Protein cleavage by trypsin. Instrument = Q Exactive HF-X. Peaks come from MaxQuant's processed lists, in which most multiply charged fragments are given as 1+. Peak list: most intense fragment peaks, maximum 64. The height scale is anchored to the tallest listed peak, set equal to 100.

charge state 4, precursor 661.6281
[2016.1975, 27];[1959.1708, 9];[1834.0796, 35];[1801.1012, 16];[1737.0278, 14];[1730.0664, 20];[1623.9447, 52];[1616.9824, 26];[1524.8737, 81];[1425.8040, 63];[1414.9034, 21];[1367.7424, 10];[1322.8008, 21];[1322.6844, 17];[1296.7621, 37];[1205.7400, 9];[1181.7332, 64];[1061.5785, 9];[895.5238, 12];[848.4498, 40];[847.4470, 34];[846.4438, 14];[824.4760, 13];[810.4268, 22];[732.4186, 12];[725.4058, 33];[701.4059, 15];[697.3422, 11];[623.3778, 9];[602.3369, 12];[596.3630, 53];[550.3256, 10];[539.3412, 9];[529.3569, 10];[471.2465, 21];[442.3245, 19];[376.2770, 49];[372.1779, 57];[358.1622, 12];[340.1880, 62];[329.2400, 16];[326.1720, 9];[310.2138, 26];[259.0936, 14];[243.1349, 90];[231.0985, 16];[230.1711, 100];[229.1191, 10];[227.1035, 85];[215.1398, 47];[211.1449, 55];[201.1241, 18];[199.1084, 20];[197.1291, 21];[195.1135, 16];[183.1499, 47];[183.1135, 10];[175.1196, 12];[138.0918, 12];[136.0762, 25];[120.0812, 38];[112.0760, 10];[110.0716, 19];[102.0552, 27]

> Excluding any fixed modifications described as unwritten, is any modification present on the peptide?
Yes. Modification entry: a TMT 6/10/11-plex tag on K14 and a TMT 6/10/11-plex tag on K19.

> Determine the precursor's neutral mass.
Taking the proton mass 1.00728 off the m/z and then multiplying by 4 gives 2642.483 Da.

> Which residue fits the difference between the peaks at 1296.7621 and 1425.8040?
The gap is 129.0419, which matches glutamate (E), residue mass 129.0426.

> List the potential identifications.
1) IEEVPELPLVVEDK[+229.1629]VEGYK[+229.1629] | 0.99

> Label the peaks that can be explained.
y1 +K[+229.1629] 376.2770, y2 +Y 539.3412, y3 +G 596.3630, y4 +E 725.4058, y5 +V 824.4760, y6 +K[+229.1629] 1181.7332, y7 +D 1296.7621, y8 +E 1425.8040, y9 +V 1524.8737, y10 +V 1623.9447, y11 +L 1737.0278, y12 +P 1834.0796, b2 +IE 243.1349, b3 +E 372.1779, b4 +V 471.2465, b6 +PE 697.3422, b7 +L 810.4268, a2 215.1398, int(LP-CO) 183.1499, int(VP) 197.1291, int(PE-CO) 199.1084, int(EV-CO) 201.1241, int(LP) 211.1449, int(PE) 227.1035, int(EV) 229.1191, int(EE-CO) 231.0985, int(EE) 259.0936, int(PLV) 310.2138, int(EVP) 326.1720, int(PEL) 340.1880, int(EEV) 358.1622, int(PELPL) 550.3256, int(EDK[+229.1629]) 602.3369, int(VEDK[+229.1629]) 701.4059, Imm-E 102.0552, Imm-Y 136.0762, intact tag 230.1711

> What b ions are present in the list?
b2, b3, b4, b6 and b7.

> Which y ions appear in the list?
y1, y2, y3, y4, y5, y6, y7, y8, y9, y10, y11 and y12.